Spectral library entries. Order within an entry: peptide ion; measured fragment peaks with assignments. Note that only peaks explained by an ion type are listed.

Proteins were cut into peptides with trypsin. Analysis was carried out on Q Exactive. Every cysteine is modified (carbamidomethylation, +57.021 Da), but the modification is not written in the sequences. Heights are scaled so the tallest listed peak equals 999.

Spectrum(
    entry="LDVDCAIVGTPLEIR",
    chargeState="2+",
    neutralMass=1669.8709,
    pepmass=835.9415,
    data=[(175.119,222,"y1"),(185.164,48,"int. IV-CO"),(201.124,51,"a2"),(213.160,68,"int. IV"),(229.119,99,"b2"),(288.204,173,"y2"),(328.188,55,"b3"),(345.161,82,"int. CAI"),(347.103,73,"int. DCA"),(443.214,89,"b4"),(460.188,190,"int. DCAI"),(627.387,348,"y5"),(674.282,192,"b6"),(728.436,88,"y6"),(785.455,999,"y7"),(884.524,806,"y8"),(997.612,606,"y9"),(1068.646,277,"y10"),(1228.667,95,"y11"),(1343.696,188,"y12")]
)
Certainty: near certain

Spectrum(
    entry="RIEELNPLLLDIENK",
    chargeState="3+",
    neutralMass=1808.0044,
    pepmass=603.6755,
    data=[(129.103,233,"y1-H2O"),(130.087,48,"y1-NH3"),(147.113,127,"y1"),(183.150,119,"int. PL-CO"),(201.124,148,"int. LD-CO"),(211.144,34,"int. PL"),(228.137,24,"int. LN"),(229.118,47,"int. LD"),(261.158,149,"y2"),(312.181,44,"b5-H2O 2+"),(342.204,90,"int. LLD"),(372.188,45,"y3-H2O"),(378.209,47,"b6 2+"),(390.204,77,"y3"),(399.236,37,"b3"),(426.734,106,"b7 2+"),(503.287,107,"y4"),(527.811,33,"y9 2+"),(528.280,180,"b4"),(618.313,214,"y5"),(641.364,176,"b5"),(727.412,39,"a6"),(731.397,227,"y6"),(738.386,93,"b6-NH3"),(755.408,999,"b6"),(844.481,327,"y7"),(965.552,94,"b8"),(1054.623,29,"y9")]
)
Certainty: near certain

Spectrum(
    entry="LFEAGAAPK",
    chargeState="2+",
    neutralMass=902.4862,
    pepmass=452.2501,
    data=[(70.066,71,"immonium P"),(84.045,27,"immonium E-H2O"),(84.082,65,"immonium K-NH3"),(86.097,999,"immonium L/I"),(101.108,16,"immonium K"),(102.056,32,"immonium E"),(115.087,53,"int. AA-CO"),(120.081,617,"immonium F"),(129.103,100,"y1-H2O"),(130.087,20,"y1-NH3"),(143.082,46,"int. AA"),(147.113,55,"y1"),(173.093,13,"int. EA-CO"),(183.077,13,"int. EA-H2O"),(200.104,26,"int. AGA"),(201.088,13,"int. EA"),(226.156,71,"y2-H2O"),(233.166,638,"a2"),(244.167,470,"y2"),(249.124,51,"int. FE-CO"),(258.109,46,"int. EAG"),(261.161,177,"b2"),(271.142,24,"int. AGAA"),(277.120,70,"int. FE"),(315.204,96,"y3"),(329.148,35,"int. EAGA"),(348.157,14,"int. FEA"),(372.193,25,"b3-H2O"),(386.240,15,"y4"),(390.205,20,"b3"),(395.712,18,"y8 2+"),(443.263,89,"y5"),(514.301,205,"y6"),(625.333,53,"y7-H2O"),(643.344,397,"y7"),(790.413,138,"y8")]
)
Certainty: near certain

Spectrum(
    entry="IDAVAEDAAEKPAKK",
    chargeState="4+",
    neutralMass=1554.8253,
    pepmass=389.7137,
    data=[(129.103,999,"y1-H2O"),(130.087,253,"y1-NH3"),(147.113,383,"y1"),(201.124,103,"a2"),(229.119,453,"b2"),(258.110,86,"int. DAA"),(275.209,86,"y2"),(286.141,201,"int. DAV"),(297.194,260,"int. KPA"),(298.105,86,"int. AED-H2O"),(300.157,754,"b3"),(316.115,79,"int. AED"),(341.717,83,"y6-H2O 2+"),(350.723,52,"y6 2+"),(357.178,262,"int. DAVA"),(371.233,210,"a4"),(377.237,46,"y7-H2O 2+"),(381.215,154,"b4-H2O"),(386.241,450,"y7 2+"),(387.153,78,"int. AEDA"),(399.226,197,"b4"),(421.760,292,"y8 2+"),(425.290,90,"y4-H2O"),(442.269,46,"a5"),(443.300,494,"y4"),(470.267,152,"b5"),(479.275,364,"y9 2+"),(534.791,190,"y10-H2O 2+"),(543.795,109,"y10 2+"),(570.311,55,"y11-H2O 2+"),(571.394,190,"y5"),(579.316,179,"y11 2+"),(682.429,49,"y6-H2O"),(700.438,166,"y6"),(771.477,169,"y7"),(957.548,49,"y9")]
)
Certainty: near certain